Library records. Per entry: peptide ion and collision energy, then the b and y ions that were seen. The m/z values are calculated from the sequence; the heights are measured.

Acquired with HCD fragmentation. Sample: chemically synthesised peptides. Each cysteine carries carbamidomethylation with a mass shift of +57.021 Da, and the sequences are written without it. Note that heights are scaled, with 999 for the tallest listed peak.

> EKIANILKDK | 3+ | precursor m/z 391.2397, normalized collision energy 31
801.483 120 [y7]
730.446 210 [y6]
669.393 50 [b6]
616.403 130 [y5]
556.309 90 [b5]
521.835 80 [y9²⁺]
513.303 60 [b9²⁺]
503.319 579 [y4]
457.787 130 [y8²⁺]
401.245 160 [y7²⁺]
390.235 390 [y3]
371.229 100 [b3]
365.727 50 [y6²⁺]
262.140 360 [y2]
258.145 110 [b2]
252.163 90 [y4²⁺]
195.621 30 [y3²⁺]
147.113 999 [y1]

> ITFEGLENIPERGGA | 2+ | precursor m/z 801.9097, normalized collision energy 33
1489.728 30 [y14]
1388.680 120 [y13]
1241.612 150 [y12]
1112.569 450 [y11]
1055.548 120 [y10]
1017.525 30 [b9]
942.464 350 [y9]
904.441 50 [b8]
813.421 290 [y8]
700.364 30 [b12²⁺]
699.378 130 [y7]
661.356 20 [b6]
586.294 999 [y6]
548.271 50 [b5]
491.250 20 [b4]
489.242 30 [y5]
362.207 20 [b3]
360.199 70 [y4]
215.139 110 [b2]

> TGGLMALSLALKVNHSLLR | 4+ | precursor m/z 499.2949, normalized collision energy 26
966.584 70 [y8]
838.489 110 [y7]
833.495 260 [y15²⁺]
767.975 689 [y14²⁺]
739.421 70 [y6]
732.456 589 [y13²⁺]
675.914 999 [y12²⁺]
644.344 20 [b7]
632.398 519 [y11²⁺]
631.708 250 [y18³⁺]
625.378 70 [y5]
612.701 190 [y17³⁺]
607.354 20 [b18³⁺]
593.694 80 [y16³⁺]
575.856 639 [y10²⁺]
555.999 480 [y15³⁺]
540.338 240 [y9²⁺]
531.260 110 [b6]
512.319 260 [y14³⁺]
488.640 170 [y13³⁺]
488.319 120 [y4]
483.796 150 [y8²⁺]
460.222 70 [b5]
450.945 120 [y12³⁺]
421.935 70 [y11³⁺]
419.748 30 [y7²⁺]
401.287 30 [y3]
329.182 160 [b4]
313.193 30 [y5²⁺]
216.098 300 [b3]
175.119 60 [y1]
159.076 330 [b2]

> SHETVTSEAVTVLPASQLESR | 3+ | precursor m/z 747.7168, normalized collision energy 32
1241.601 10 [b12]
1200.658 60 [y11]
1142.532 30 [b11]
1099.611 50 [y10]
1041.485 70 [b10]
1000.542 190 [y9]
942.416 230 [b9]
887.458 999 [y8]
871.379 130 [b8]
869.436 20 [b17²⁺]
790.405 70 [y7]
742.337 20 [b7]
719.368 70 [y6]
655.305 50 [b6]
632.336 20 [y5]
571.770 80 [b11²⁺]
554.257 70 [b5]
521.246 30 [b10²⁺]
504.278 20 [y4]
500.775 30 [y9²⁺]
471.712 110 [b9²⁺]
455.188 30 [b4]
444.233 140 [y8²⁺]
436.193 60 [b8²⁺]
391.194 20 [y3]
354.141 30 [b3]
262.151 60 [y2]
225.098 50 [b2]
175.119 20 [y1]

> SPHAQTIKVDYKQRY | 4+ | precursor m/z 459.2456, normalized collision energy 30
971.495 20 [y7]
872.426 20 [y6]
757.399 40 [y5]
756.912 20 [y12²⁺]
735.378 20 [b7]
721.394 10 [y11²⁺]
657.364 30 [y10²⁺]
622.294 20 [b6]
606.840 20 [y9²⁺]
594.336 80 [y4]
582.981 30 [y14³⁺]
551.634 10 [b14³⁺]
550.630 230 [y13³⁺]
550.298 120 [y8²⁺]
539.288 140 [b10²⁺]
521.247 10 [b5]
504.944 30 [y12³⁺]
486.251 40 [y7²⁺]
481.775 10 [b9²⁺]
466.241 360 [y3]
436.717 20 [y6²⁺]
393.188 20 [b4]
379.203 999 [y5²⁺]
338.182 30 [y2]
322.151 30 [b3]
297.672 130 [y4²⁺]
185.092 80 [b2]
182.081 20 [y1]

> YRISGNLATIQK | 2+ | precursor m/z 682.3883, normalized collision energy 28
1217.664 539 [b11]
1089.605 999 [b10]
1044.605 140 [y10]
976.521 759 [b9]
931.521 70 [y9]
875.473 450 [b8]
804.436 220 [b7]
691.352 130 [b6]
560.340 60 [y5]
489.303 150 [y4]
488.764 270 [b9²⁺]
438.240 150 [b8²⁺]
402.722 80 [b7²⁺]
388.255 210 [y3]
275.171 440 [y2]
147.113 300 [y1]

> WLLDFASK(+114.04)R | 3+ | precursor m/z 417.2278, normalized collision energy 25
950.505 30 [y7]
837.421 320 [y6]
722.394 230 [y5]
675.350 130 [b5]
575.326 430 [y4]
532.298 70 [y8²⁺]
528.282 140 [b4]
504.289 999 [y3]
475.756 140 [y7²⁺]
419.214 40 [y6²⁺]
417.257 270 [y2]
413.255 40 [b3]
361.701 130 [y5²⁺]
300.171 190 [b2]
288.167 80 [y4²⁺]
252.648 90 [y3²⁺]
175.119 60 [y1]

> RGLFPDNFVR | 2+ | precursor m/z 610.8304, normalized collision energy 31
1064.552 270 [y9]
1046.542 220 [b9]
1007.531 60 [y8]
947.473 230 [b8]
894.447 80 [y7]
800.405 270 [b7]
747.378 200 [y6]
686.362 869 [b6]
571.335 20 [b5]
535.299 999 [y4]
523.775 10 [b9²⁺]
474.282 130 [b4]
421.256 10 [y3]
327.214 20 [b3]
274.187 20 [y2]
214.130 10 [b2]
175.119 500 [y1]

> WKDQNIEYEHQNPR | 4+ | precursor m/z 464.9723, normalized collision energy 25
943.438 10 [y7]
780.375 30 [y6]
771.850 30 [y12²⁺]
672.310 150 [b5]
651.332 80 [y5]
650.307 40 [y10²⁺]
593.286 220 [y9²⁺]
561.590 60 [b13³⁺]
558.267 170 [b4]
557.601 340 [y13³⁺]
536.744 999 [y8²⁺]
514.273 120 [y4]
472.223 519 [y7²⁺]
430.208 20 [b3]
395.860 40 [y9³⁺]
393.201 20 [b6²⁺]
390.691 60 [y6²⁺]
386.215 70 [y3]
336.659 40 [b5²⁺]
326.170 150 [y5²⁺]
315.182 10 [b2]
315.151 10 [y7³⁺]
272.172 70 [y2]
175.119 10 [y1]

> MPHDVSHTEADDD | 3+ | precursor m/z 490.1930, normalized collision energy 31
804.346 40 [b7]
669.266 120 [y12²⁺]
668.267 310 [b12²⁺]
667.287 30 [b6]
610.754 370 [b11²⁺]
580.255 40 [b5]
553.240 210 [b10²⁺]
517.722 300 [b9²⁺]
453.200 140 [b8²⁺]
402.677 50 [b7²⁺]
366.159 80 [b3]
249.072 280 [y2]
229.101 60 [b2]
134.045 999 [y1]